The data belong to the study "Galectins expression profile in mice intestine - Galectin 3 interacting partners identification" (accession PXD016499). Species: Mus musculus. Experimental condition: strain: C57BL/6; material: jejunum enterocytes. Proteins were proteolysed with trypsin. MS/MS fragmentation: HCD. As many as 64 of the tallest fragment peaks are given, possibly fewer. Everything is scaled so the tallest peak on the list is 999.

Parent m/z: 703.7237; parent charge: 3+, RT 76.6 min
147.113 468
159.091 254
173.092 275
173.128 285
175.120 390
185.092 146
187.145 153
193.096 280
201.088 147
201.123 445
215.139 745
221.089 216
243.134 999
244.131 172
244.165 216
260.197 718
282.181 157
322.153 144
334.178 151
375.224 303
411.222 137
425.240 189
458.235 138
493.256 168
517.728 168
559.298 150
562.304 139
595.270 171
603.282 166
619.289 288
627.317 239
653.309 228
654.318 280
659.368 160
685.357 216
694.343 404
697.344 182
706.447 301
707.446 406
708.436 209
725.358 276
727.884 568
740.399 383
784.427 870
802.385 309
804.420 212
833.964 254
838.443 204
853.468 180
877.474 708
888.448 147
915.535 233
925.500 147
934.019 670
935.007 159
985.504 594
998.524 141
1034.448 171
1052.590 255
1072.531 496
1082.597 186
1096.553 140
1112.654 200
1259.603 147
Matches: {"LELSVLSESVHSLRPSDIK": 0.99}
Mods: none; Formula: C92H157N25O31; Matched intensity: 43%; Cleavages seen: 10 of 18; Neutral mass: 2108.149 Da
Explained peaks: y1 at 147.113, int(LS-CO) at 173.128, int(PS) at 185.092, int(LS) at 201.123, a2 at 215.139, b2 at 243.134, y2 at 260.197, y3 at 375.224, b4-H2O at 425.240, y13 2+ at 727.884, y14 2+ at 784.427, y15 2+ at 833.964, b8-H2O at 853.468, y16 2+ at 877.474, y8 at 915.535, y17 2+ at 934.019, y9 at 1052.590